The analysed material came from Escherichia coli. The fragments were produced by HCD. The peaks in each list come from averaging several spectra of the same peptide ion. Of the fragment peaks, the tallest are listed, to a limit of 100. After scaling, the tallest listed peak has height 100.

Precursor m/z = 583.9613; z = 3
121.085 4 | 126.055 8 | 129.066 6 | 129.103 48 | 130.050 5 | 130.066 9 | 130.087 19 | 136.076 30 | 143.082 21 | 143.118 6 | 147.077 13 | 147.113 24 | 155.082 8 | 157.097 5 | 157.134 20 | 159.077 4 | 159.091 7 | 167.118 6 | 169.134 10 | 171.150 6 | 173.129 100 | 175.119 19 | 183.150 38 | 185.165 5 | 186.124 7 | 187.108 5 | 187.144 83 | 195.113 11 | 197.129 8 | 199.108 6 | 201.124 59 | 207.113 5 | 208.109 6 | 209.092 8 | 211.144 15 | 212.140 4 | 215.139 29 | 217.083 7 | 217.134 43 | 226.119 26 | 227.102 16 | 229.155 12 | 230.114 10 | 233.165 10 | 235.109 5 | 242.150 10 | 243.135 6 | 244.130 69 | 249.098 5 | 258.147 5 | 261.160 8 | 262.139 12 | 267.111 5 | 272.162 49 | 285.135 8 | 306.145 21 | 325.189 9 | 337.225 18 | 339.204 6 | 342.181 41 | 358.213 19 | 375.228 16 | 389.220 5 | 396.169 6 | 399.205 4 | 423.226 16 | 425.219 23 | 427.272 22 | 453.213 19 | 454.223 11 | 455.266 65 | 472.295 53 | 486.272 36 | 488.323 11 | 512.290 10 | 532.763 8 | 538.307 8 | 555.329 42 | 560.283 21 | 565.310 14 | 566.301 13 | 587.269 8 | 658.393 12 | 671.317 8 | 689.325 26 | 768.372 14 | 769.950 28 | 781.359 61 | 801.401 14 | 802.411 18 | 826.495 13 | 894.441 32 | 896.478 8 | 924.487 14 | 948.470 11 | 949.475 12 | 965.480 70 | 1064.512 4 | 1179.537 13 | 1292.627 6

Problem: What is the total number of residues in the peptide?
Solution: Residues: 14.

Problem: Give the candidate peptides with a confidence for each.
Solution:
#1 TLDKIDDFIEHFEK	99%

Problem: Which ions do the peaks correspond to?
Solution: [(129.103, "y1-H2O"), (130.066, "y2-NH3++"), (130.087, "y1-NH3"), (147.113, "y1"), (187.144, "a2"), (197.129, "b2-H2O"), (215.139, "b2"), (258.147, "y2-H2O"), (423.226, "y3"), (532.763, "y8++"), (560.283, "y4"), (671.317, "y5-H2O"), (689.325, "y5"), (768.372, "y12++"), (801.401, "b7"), (802.411, "y6"), (948.470, "b8"), (949.475, "y7"), (1064.512, "y8"), (1179.537, "y9"), (1292.627, "y10")]

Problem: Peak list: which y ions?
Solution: y1, y3, y4, y5, y6, y7, y8, y9, y10 and y12.

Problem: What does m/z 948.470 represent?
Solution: m/z: 948.470 | Ion: b8 | Description: the first 8 residues (TLDKIDDF), charge 1+

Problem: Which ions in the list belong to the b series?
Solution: b2, b7 and b8.